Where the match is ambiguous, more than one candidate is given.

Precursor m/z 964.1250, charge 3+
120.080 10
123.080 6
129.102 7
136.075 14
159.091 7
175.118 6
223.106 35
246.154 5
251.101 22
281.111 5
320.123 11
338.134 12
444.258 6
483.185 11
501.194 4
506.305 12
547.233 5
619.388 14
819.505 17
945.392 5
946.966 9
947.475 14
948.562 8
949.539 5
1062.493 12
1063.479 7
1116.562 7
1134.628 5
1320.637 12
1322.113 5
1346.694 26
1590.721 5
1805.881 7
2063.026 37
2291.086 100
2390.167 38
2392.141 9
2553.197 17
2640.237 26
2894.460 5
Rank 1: unidentified
Precursor neutral mass: 2889.353 Da

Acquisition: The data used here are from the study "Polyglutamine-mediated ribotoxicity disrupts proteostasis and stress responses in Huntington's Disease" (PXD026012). Organisms in this study: Homo sapiens and Mus musculus. Polysome or detergent-resistant aggregate proteins precipitated with methanol-chloroform, reduced, alkylated and trypsin digested in urea. Peptides were separated by nanoLC on a C18 EASY-Spray column and analysed by data-dependent MS/MS on a Q Exactive Plus or Orbitrap Elite. Sample details: method: HCD, Orbitrap MS/MS peak list (MaxQuant). The enzyme used for digestion was trypsin. Fragments with a clear isotope pattern were recalculated as singly charged ions.